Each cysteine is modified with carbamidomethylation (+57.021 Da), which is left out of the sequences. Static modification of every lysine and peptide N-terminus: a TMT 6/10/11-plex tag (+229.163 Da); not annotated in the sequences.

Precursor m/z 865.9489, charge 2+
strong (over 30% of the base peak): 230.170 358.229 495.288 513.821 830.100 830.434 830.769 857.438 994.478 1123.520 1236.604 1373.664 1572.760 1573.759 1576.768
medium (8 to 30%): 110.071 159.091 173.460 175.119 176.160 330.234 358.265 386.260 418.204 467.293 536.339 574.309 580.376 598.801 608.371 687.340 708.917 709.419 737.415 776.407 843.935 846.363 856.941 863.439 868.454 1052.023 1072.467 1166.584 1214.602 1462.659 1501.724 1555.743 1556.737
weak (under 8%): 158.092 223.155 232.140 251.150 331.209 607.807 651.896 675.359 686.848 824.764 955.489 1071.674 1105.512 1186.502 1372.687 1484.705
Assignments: 175.119 [y(1)+]; 232.140 [y(2)+]; 331.209 [y(3)+]; 574.309 [y(5)+]; 675.359 [y(6)+]; 776.407 [y(7)+]; 863.439 [y(8)+]; 994.478 [y(9)+]; 1123.520 [y(10)+]; 1236.604 [y(11)+]; 1373.664 [y(12)+]; 687.340 [y(12)++]; 358.229 [b(1)+]; 495.288 [b(2)+]; 608.371 [b(3)+]; 737.415 [b(4)+]; 868.454 [b(5)+]; 955.489 [b(6)+]; 1214.602 [b(9)+]; 607.807 [b(9)++]; 158.092 [y(1)-NH3+]; 1105.512 [y(10)-H2O+]; 598.801 [b(9)-H2O++]; 330.234 [a(1)+]; 467.293 [a(2)+]; 580.376 [a(3)+]; 709.419 [a(4)+]; 856.941 [precursor-H2O++]; 857.438 [precursor-NH3++]; 223.155 [int HI-CO]; 251.150 [int HI]; 110.071 [imm. H]; 159.091 [imm. W]; 230.170 [intact tag]
ID: QHIEMSTTGWVGR
Certainty: 0.99
Runners-up: none close
Precursor mass error: +3.4 ppm; Matched intensity: 56%; Backbone bonds with an ion: 12 of 12; Neutral mass: 1729.883 Da; Order not shown by the fragments: none

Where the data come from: The sample is from Homo sapiens. Conditions of this sample: material: sperm from semen; clinical group: normal. Proteins were subjected to digestion with trypsin. How were the spectra acquired? On Orbitrap Fusion, using HCD.